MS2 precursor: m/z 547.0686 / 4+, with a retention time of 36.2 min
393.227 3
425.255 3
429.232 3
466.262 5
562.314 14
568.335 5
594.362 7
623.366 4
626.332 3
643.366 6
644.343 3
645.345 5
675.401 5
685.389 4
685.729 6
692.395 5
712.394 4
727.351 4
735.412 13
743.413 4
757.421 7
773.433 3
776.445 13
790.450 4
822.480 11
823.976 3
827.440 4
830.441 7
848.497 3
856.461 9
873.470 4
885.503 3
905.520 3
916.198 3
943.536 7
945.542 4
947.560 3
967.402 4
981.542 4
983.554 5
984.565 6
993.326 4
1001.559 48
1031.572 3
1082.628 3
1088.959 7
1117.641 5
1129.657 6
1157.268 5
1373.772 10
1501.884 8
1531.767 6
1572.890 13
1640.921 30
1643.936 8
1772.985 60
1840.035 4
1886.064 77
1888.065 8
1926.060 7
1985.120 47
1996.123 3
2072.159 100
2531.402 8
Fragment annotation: {"2072.159": "y19", "1886.064": "y17", "1772.985": "y16", "1001.559": "y9", "1985.120": "y18", "562.314": "y5", "776.445": "y7", "1572.890": "y14", "822.480": "y15^2+", "1373.772": "y12", "1643.936": "y15", "1501.884": "y13", "943.536": "b9", "1129.657": "y10", "984.565": "y9-18 M+1", "983.554": "y9-18", "675.401": "y6", "429.232": "SVLE internal"}
Best hit: LSVLEAAKMIKPQTLASEKK 99%
Modifications: none
Chemical formula: C97H173N25O29S
Matched intensity: 65%
Cleavages seen: 14 of 19
Organism: Homo sapiens
Measured neutral mass: 2184.245 Da
Order not shown by the fragments: P12-Q13, A16-K20

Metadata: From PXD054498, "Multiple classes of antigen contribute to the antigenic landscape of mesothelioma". Source species: Homo sapiens. Protease digestion: not performed. MS/MS acquired on Bruker Daltonics timsTOF series.